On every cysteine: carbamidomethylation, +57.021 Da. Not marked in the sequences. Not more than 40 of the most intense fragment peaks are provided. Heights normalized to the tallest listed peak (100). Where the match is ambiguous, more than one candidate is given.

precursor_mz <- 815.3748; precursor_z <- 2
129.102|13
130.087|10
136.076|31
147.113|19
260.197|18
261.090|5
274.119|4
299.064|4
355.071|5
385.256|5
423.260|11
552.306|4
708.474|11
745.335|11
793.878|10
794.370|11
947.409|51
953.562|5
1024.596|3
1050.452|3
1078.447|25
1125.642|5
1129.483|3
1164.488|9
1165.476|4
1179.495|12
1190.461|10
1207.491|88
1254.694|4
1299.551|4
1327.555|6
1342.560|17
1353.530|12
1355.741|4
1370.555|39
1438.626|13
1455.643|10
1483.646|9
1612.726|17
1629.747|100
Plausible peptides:
* [Carbamyl]-GMLREDAMMEYLK - 80%
* anything else - 20%
Peaks accounted for:
ion	m/z
y1-H2O	129.102
y1-NH3	130.087
imm. Y	136.076
y1	147.113
y2	260.197
int. ME	261.090
y3	423.260
y4	552.306
b6	745.335
b8	947.409
a9	1050.452
b9	1078.447
y9	1129.483
a10	1179.495
b10-NH3	1190.461
b10	1207.491
a11	1342.560
b11-NH3	1353.530
b11	1370.555
a12	1455.643
b12	1483.646
precursor	1629.747

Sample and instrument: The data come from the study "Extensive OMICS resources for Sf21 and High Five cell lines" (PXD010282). Species in the dataset: Spodoptera frugiperda and Trichoplusia ni. Conditions of this sample: strain: High Five; material: cells; extract: tryptic peptides, high pH reversed-phase prefractionated; method: MaxQuant Andromeda peak list, HCD FTMS. The digestion used trypsin. Fragment peaks have been charge-reduced to 1+ wherever their charge could be determined.